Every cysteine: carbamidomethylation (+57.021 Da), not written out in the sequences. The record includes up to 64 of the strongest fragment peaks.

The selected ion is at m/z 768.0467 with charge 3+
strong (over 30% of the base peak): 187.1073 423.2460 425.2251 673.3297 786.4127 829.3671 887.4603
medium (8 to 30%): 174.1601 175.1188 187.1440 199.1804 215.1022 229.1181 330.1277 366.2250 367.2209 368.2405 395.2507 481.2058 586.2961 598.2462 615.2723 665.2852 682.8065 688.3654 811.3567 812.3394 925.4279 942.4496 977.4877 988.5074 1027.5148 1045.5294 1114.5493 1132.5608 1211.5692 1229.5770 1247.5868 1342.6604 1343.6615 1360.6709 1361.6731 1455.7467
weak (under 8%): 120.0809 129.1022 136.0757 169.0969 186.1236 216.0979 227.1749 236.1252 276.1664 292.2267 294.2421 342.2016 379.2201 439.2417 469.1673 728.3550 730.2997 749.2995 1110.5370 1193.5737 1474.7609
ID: N[Deamidated]VDANTNVLLDSGTTISYFTR
Confidence: fairly high, 95%
Modifications: deamidation on N1
Elemental formula: C99H156N26O37
Intensity explained: 61%
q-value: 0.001
From protein: Secreted aspartic protease 5 (SAP5, P43094)
Protein positions: 284-304
Taxon: Candida albicans
Neutral mass: 2301.118 Da
Explained peaks: 673.3297 is y5, 786.4127 is y6, 187.1073 is a2, 887.4603 is y7, 829.3671 is b8, 1247.5868 is y11, 1045.5294 is y9, 586.2961 is y4, 942.4496 is b9, 988.5074 is y8, 1229.5770 is y11-18, 330.1277 is b3, 1114.5493 is y10-18, 812.3394 is b8-17, 1132.5608 is y10, 215.1022 is b2, 1343.6615 is y12-18 13C, 1361.6731 is y12 13C, 811.3567 is b8-18, 1360.6709 is y12, 925.4279 is b9-17, 1455.7467 is y13-18, 1027.5148 is y9-18, 175.1188 is y1, 1342.6604 is y12-18, 598.2462 is b6-18, 199.1804 is int LL-28, 229.1181 is int LD, 136.0757 is imm. Y, 730.2997 is b7, 216.0979 is int NT, 276.1664 is y2, 227.1749 is int LL, 342.2016 is int LLD, 120.0809 is imm. F

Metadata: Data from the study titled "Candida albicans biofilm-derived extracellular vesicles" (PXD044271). The specimen is from Candida albicans. Conditions of this sample: strain: SC5314; material: biofilm-derived extracellular vesicles; medium: RPMI 1640 with HEPES; time: 48 h biofilm growth. Digestion was done with trypsin. The instrument in this experiment was Q Exactive HF.